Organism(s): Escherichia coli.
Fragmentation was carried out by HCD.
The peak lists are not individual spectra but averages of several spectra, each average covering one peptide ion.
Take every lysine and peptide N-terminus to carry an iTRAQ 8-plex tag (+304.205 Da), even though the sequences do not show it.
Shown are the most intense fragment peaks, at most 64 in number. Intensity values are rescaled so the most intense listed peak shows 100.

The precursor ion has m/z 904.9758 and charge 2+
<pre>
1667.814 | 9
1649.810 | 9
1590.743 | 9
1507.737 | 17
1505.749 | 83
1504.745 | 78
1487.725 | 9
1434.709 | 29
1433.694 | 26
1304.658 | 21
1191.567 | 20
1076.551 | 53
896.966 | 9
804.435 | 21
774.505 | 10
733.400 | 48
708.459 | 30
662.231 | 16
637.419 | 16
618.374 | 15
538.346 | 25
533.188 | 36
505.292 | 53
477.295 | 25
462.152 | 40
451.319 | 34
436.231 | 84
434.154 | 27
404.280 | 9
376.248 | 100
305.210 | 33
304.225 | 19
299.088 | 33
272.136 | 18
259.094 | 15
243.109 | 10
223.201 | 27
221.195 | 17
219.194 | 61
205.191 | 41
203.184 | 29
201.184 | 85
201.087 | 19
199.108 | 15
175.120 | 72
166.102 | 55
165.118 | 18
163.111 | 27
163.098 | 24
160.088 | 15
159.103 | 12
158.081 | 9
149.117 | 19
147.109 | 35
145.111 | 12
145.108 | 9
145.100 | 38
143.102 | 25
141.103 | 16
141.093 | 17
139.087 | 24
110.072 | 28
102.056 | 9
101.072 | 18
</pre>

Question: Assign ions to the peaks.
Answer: 175.120 (y_1), 436.231 (y_3), 1076.551 (y_9), 1191.567 (y_10), 1304.658 (y_11), 1433.694 (y_12), 376.248 (b_1), 505.292 (b_2), 618.374 (b_3), 733.400 (b_4), 804.435 (b_5), 272.136 (y_2-NH3), 477.295 (a_2), 101.072 (imm Q), 102.056 (imm E), 305.210 (intact tag), 1434.709 (y_12 M+1)

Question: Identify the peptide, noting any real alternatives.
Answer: AELDAVNQLDFNR, secure

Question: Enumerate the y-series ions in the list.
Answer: y1, y3, y9, y10, y11 and y12.

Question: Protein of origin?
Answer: Uncharacterized protein YegU (yegU, P76418), residues 307 to 319.

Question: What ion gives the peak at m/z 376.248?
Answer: Assignment for m/z 376.248: b_1, i.e. the first residue (A), charge 1+.